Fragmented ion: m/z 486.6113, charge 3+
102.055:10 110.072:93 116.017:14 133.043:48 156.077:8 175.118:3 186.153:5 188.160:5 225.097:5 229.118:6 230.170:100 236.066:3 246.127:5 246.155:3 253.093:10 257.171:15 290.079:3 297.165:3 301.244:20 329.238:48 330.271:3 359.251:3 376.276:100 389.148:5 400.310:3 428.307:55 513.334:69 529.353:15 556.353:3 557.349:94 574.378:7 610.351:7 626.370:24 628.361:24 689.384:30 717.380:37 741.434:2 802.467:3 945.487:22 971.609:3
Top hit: [TMT6plex]-VVEC[Carbamidomethyl]IDHK[TMT6plex] (confidence 0.99)
Explained intensity: 90%
Bonds covered: 7 of 7
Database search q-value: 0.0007
Residues the ladder does not order: none
Labelled peaks: y1 = 376.276; y2 = 513.334; y2^2+ = 257.171; y3 = 628.361; b1 = 329.238; b2 = 428.307; b3 = 557.349; b4 = 717.380; b6 = 945.487; y1-NH3 = 359.251; y3-H2O = 610.351; a1 = 301.244; a2 = 400.310; a3 = 529.353; a4 = 689.384; internal DH-CO = 225.097; internal VE = 229.118; internal DH = 253.093; internal EC[Carbamidomethyl] = 290.079; internal VEC[Carbamidomethyl] = 389.148; imm E = 102.055; imm H = 110.072; imm C(cam) = 133.043; whole tag = 230.170

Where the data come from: Taxon: Homo sapiens. Sample conditions: material: lysate mix of HEK293, K-562, HepG2 cells and placenta; method: kinobeads pull-down, TMT labelled. Peptides were produced with trypsin as the protease.